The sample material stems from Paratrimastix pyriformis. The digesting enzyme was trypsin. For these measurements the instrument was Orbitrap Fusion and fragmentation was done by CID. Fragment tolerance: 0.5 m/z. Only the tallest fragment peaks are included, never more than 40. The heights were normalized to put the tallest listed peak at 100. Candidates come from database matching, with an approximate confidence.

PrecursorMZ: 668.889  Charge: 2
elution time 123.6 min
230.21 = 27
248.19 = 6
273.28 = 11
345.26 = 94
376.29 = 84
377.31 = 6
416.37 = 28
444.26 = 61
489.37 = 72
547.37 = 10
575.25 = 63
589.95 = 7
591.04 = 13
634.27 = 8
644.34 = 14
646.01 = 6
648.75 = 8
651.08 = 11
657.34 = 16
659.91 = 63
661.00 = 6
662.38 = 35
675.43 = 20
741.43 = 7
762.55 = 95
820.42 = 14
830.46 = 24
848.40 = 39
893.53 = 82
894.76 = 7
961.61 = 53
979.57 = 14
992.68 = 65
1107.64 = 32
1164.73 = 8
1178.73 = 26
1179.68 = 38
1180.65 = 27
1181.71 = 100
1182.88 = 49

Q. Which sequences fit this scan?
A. (tmt)-DVMSWLK(tmt) [firm]

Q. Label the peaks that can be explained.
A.
762.55 y4
345.26 b1
376.29 y1
893.53 y5
489.37 y2
992.68 y6
659.91 prec-H2O 2+
575.25 b3
444.26 b2
961.61 b6
848.40 b5
662.38 b4
416.37 a2
830.46 b5-H2O
675.43 y3
820.42 a5
644.34 b4-H2O
547.37 a3
634.27 a4
377.31 y1 M+1

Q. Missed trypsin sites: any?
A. The peptide contains none.